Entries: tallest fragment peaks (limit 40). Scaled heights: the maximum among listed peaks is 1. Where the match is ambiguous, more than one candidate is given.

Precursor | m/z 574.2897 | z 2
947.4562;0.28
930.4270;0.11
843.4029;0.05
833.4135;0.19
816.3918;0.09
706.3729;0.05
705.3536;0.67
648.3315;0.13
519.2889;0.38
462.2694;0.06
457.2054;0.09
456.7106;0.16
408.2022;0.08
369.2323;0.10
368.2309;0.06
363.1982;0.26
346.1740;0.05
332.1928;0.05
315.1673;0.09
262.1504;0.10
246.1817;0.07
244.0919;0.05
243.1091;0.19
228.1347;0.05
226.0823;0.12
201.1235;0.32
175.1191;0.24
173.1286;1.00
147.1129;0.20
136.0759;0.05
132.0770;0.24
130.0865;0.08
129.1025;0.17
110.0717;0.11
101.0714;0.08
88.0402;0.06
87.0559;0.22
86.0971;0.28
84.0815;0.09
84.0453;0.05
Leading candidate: SLNQGEGVTSR
Assignment confidence: near certain
Chemical formula: C45H78N16O19; Calculated mass: 1146.5629 Da; Error: +1.7 ppm; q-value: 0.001; From protein: C-CAP/cofactor C-like domain-containing protein (cas-1, Q95YA9); Termini: one end was not made by the enzyme; Order not fixed by the main ion series: S1-L2
Peaks accounted for: 175.1191 y1, 262.1504 y2, 363.1982 y3, 462.2694 y4, 519.2889 y5, 648.3315 y6, 705.3536 y7, 833.4135 y8, 947.4562 y9, 201.1235 b2, 315.1673 b3, 346.1740 y3-NH3, 816.3918 y8-NH3, 408.2022 y8-H2O++, 930.4270 y9-NH3, 173.1286 a2, 226.0823 GEG-H2O internal, 228.1347 LN internal, 243.1091 NQ internal, 244.0919 GEG internal, 84.0453 immonium E-H2O, 86.0971 immonium L/I, 87.0559 immonium N, 101.0714 immonium Q

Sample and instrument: Species listed for the study: Caenorhabditis elegans and Homo sapiens. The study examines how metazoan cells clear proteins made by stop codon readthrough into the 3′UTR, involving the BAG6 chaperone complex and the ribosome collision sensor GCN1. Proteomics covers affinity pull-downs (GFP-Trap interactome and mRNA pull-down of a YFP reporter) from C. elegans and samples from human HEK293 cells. Protein cleavage by trypsin. Acquisition details: instrument Q Exactive HF, fragmentation HCD.